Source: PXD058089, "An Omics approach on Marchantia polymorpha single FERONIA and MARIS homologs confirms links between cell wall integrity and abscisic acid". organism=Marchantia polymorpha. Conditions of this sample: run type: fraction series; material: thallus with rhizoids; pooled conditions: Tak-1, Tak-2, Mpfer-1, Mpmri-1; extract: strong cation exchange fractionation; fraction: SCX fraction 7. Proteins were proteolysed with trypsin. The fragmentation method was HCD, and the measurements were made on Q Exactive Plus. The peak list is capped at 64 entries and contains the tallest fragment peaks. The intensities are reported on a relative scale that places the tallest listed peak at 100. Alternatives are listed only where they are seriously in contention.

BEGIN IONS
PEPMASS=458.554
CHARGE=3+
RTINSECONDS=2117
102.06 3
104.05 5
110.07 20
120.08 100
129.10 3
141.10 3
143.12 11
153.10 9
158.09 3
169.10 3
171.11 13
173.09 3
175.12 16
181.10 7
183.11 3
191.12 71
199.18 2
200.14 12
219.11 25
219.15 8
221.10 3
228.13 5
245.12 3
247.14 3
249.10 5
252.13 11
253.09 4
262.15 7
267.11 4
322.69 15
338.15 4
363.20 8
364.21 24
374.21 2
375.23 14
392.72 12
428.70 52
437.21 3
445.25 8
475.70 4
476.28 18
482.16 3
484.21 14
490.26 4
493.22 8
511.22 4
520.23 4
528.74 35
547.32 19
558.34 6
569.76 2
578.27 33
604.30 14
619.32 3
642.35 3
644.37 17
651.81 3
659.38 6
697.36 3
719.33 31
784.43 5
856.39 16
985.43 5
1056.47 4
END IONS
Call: AFVAEHDNDLSR
Est. probability: 0.99
Mods: none; Calculated monoisotopic mass: 1372.6371 Da; Intensity explained: 71%; Backbone bonds with an ion: 11 of 11; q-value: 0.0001; Precursor neutral mass: 1372.640 Da
Peak identities: imm. E = 102.06, imm. H = 110.07, imm. F = 120.08, VA-CO internal = 143.12, y1-NH3 = 158.09, VA internal = 171.11, y1 = 175.12, a2 = 191.12, b2 = 219.11, FV-CO internal = 219.15, y2-NH3 = 245.12, FV internal = 247.14, EH-H2O internal = 249.10, HD internal = 253.09, y2 = 262.15, EH internal = 267.11, AEH internal = 338.15, y3 = 375.23, y7²⁺ = 428.70, VAEH internal = 437.21, HDND internal = 482.16, y8-H2O²⁺ = 484.21, y4 = 490.26, y8²⁺ = 493.22, y9-NH3²⁺ = 520.23, y9²⁺ = 528.74, y10-NH3²⁺ = 569.76, y10²⁺ = 578.27, y5 = 604.30, y11²⁺ = 651.81, y6 = 719.33, y7 = 856.39, y8 = 985.43, y9 = 1056.47